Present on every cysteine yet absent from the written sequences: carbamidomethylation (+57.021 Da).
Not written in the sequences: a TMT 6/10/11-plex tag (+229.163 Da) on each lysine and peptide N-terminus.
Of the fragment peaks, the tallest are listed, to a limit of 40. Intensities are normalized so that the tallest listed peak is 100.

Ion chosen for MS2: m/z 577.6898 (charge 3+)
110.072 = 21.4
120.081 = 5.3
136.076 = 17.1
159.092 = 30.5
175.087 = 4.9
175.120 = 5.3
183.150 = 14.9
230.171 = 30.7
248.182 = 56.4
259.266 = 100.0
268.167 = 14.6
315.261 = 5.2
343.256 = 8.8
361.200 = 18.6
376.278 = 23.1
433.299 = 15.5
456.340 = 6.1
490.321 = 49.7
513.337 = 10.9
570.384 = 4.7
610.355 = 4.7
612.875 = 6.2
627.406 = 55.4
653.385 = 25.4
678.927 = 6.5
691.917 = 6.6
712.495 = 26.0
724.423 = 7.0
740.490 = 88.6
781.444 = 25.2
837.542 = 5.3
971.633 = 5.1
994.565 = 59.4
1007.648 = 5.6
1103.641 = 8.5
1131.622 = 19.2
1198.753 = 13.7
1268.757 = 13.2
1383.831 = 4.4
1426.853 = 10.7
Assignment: IIGGGLPIGAYGGK
Probability correct: 99%
Precursor mass error: -1.2 ppm
Explained intensity: 49%
Source protein: Glutamate-1-semialdehyde 2,1-aminomutase 2 (gsaB, P71084)
Protein's organism: Bacillus subtilis
Annotation: 376.278 (y1); 433.299 (y2); 490.321 (y3); 653.385 (y4); 724.423 (y5); 781.444 (y6); 343.256 (b1); 456.340 (b2); 570.384 (b4); 627.406 (b5); 740.490 (b6); 837.542 (b7); 1007.648 (b9); 315.261 (a1); 712.495 (a6); 268.167 (internal GLP); 136.076 (imm Y); 230.171 (cleaved tag)

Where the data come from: Organism: Bacillus subtilis PY79. Sample details: strain: PY79; material: mature spores; extract: high pH reversed-phase peptide fraction; fraction: 8. Protease: trypsin. Spectra were acquired on Orbitrap Fusion.